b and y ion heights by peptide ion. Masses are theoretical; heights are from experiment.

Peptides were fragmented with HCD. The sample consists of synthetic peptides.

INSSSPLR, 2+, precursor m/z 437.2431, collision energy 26
peak 175.119 / 4 y(1); peak 228.134 / 30 b(2);
peak 236.648 / 1 y(4)++; peak 280.164 / 1 y(5)++;
peak 288.203 / 1 y(2); peak 315.166 / 5 b(3);
peak 323.680 / 1 y(6)++; peak 380.701 / 1 y(7)++;
peak 385.256 / 14 y(3); peak 472.288 / 25 y(4);
peak 559.320 / 24 y(5); peak 646.352 / 100 y(6);
peak 760.395 / 55 y(7)

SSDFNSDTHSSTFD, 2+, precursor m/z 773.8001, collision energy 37
peak 134.045 / 15 y(1); peak 175.071 / 43 b(2);
peak 281.113 / 52 y(2); peak 290.098 / 100 b(3);
peak 437.167 / 6 b(4); peak 551.210 / 4 b(5);
peak 556.225 / 6 y(5); peak 629.255 / 5 y(11)++;
peak 693.284 / 25 y(6); peak 794.332 / 22 y(7);
peak 991.375 / 7 b(9); peak 996.391 / 12 y(9);
peak 1078.407 / 7 b(10); peak 1110.433 / 16 y(10);
peak 1165.439 / 4 b(11); peak 1266.487 / 4 b(12)

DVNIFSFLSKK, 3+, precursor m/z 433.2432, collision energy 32
peak 147.113 / 20 y(1); peak 215.103 / 36 b(2);
peak 238.166 / 4 y(4)++; peak 275.208 / 19 y(2);
peak 311.700 / 2 y(5)++; peak 329.146 / 25 b(3);
peak 355.216 / 8 y(6)++; peak 362.240 / 42 y(3);
peak 428.750 / 13 y(7)++; peak 442.230 / 4 b(4);
peak 475.324 / 30 y(4); peak 485.292 / 5 y(8)++;
peak 542.313 / 3 y(9)++; peak 622.392 / 30 y(5);
peak 709.424 / 60 y(6); peak 856.493 / 100 y(7);
peak 969.577 / 3 y(8)

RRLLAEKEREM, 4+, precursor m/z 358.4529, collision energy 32
peak 150.058 / 14 y(1); peak 157.108 / 20 b(2)++;
peak 213.650 / 17 b(3)++; peak 270.192 / 36 b(4)++;
peak 305.711 / 65 b(5)++; peak 313.210 / 4 b(2);
peak 332.870 / 10 b(8)+++; peak 370.232 / 75 b(6)++;
peak 384.904 / 19 b(9)+++; peak 427.918 / 15 b(10)+++;
peak 435.202 / 51 y(3); peak 446.713 / 5 y(7)++;
peak 498.801 / 9 b(8)++; peak 539.378 / 7 b(4);
peak 564.245 / 100 y(4); peak 610.415 / 4 b(5);
peak 692.340 / 17 y(5); peak 821.382 / 5 y(6);
peak 892.419 / 4 y(7)

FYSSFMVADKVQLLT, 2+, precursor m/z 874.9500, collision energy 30
peak 120.066 / 13 y(1); peak 233.150 / 39 y(2);
peak 311.139 / 100 b(2); peak 398.171 / 40 b(3);
peak 485.203 / 14 b(4); peak 632.271 / 9 b(5);
peak 701.456 / 17 y(6); peak 702.337 / 15 b(12)++;
peak 758.879 / 6 b(13)++; peak 763.312 / 18 b(6);
peak 816.483 / 13 y(7); peak 862.380 / 12 b(7);
peak 887.520 / 48 y(8); peak 986.588 / 33 y(9);
peak 1048.444 / 9 b(9); peak 1117.629 / 19 y(10);
peak 1176.539 / 11 b(10); peak 1264.697 / 10 y(11);
peak 1275.608 / 32 b(11); peak 1351.729 / 7 y(12);
peak 1403.666 / 36 b(12); peak 1438.761 / 15 y(13);
peak 1516.750 / 16 b(13)

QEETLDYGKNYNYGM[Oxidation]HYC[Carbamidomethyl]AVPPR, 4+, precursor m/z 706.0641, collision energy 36
peak 175.119 / 23 y(1); peak 258.108 / 10 b(2);
peak 272.172 / 8 y(2); peak 369.224 / 100 y(3);
peak 387.151 / 5 b(3); peak 468.293 / 12 y(4);
peak 500.245 / 10 y(8)++; peak 539.330 / 27 y(5);
peak 699.361 / 49 y(6); peak 740.827 / 10 y(12)++;
peak 855.383 / 5 y(21)+++; peak 862.424 / 40 y(7);
peak 999.483 / 15 y(8); peak 1203.540 / 5 y(10)